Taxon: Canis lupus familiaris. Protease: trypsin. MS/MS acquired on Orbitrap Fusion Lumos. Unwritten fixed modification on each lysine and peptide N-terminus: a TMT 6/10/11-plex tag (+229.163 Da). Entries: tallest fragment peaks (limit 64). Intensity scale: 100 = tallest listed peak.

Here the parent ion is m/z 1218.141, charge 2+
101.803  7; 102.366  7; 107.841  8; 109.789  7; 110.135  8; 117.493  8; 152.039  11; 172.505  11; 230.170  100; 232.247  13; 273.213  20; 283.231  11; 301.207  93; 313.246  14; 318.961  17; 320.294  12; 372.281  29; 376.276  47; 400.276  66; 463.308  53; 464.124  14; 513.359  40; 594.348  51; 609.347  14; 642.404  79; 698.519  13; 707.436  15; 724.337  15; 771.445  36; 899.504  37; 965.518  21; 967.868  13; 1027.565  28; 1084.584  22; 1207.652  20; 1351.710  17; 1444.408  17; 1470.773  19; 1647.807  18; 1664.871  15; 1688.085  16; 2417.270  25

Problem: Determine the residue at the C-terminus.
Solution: K, that is, lysine.

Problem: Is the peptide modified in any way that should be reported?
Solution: Modifications to report: none.

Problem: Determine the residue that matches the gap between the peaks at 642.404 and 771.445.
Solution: That is a gap of 129.041, so it matches glutamate (E) (residue mass 129.043).

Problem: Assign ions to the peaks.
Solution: whole tag = 230.170 | b1 = 301.207 | b4 = 642.404 | b2 = 400.276 | y2 = 463.308 | y3 = 594.348 | y1 = 376.276 | b3 = 513.359 | b6 = 899.504 | b5 = 771.445 | a2 = 372.281 | b7 = 1027.565 | b8 = 1084.584 | y6 = 965.518 | y8 = 1207.652 | a1 = 273.213 | b12 = 1470.773 | y13-NH3 = 1647.807 | y10 = 1351.710 | y4 = 707.436

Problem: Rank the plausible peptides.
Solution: AVLEEQQGGSELEELMSK
Certainty: secure